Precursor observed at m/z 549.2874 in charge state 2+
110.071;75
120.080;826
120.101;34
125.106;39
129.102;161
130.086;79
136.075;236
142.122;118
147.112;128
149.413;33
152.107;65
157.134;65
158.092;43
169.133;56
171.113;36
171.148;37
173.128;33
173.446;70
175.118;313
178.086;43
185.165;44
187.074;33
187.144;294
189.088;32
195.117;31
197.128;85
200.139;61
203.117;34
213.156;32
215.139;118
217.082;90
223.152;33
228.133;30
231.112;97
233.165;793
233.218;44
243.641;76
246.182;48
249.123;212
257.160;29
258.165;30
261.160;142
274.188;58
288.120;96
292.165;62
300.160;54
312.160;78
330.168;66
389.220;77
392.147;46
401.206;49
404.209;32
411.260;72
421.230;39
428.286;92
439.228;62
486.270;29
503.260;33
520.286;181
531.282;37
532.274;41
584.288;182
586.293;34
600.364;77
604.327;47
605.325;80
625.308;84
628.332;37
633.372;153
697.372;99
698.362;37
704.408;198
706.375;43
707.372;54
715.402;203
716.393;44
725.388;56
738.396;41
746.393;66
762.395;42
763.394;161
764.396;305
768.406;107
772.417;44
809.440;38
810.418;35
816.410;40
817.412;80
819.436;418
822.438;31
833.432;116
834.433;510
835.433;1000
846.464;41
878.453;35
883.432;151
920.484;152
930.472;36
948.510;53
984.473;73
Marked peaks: 175.12 -> y1, 274.19 -> y2, 421.23 -> y3, 584.29 -> y4, 697.37 -> y5, 768.41 -> y6, 883.43 -> y7, 984.47 -> y8, 215.14 -> b2, 330.17 -> b3, 401.21 -> b4, 158.09 -> y1-NH3, 257.16 -> y2-NH3, 520.29 -> y4-CH4SO, 633.37 -> y5-CH4SO, 704.41 -> y6-CH4SO, 819.44 -> y7-CH4SO, 920.48 -> y8-CH4SO, 197.13 -> b2-H2O, 312.16 -> b3-H2O, 187.14 -> a2, 136.08 -> imm. Y
Rank 1: LTDALYM[+15.9949]VR [0.99]
PTMs: oxidation on M7
Chemical formula: C48H80N12O15S
Error: +1.4 ppm
Bonds covered: 8 of 8
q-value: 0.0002
Measured neutral mass: 1096.560 Da

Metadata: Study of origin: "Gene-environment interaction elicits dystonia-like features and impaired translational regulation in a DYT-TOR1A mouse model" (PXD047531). organism=Mus musculus. Proteins were digested with trypsin. Mass spectrometer Orbitrap Fusion, fragmentation HCD.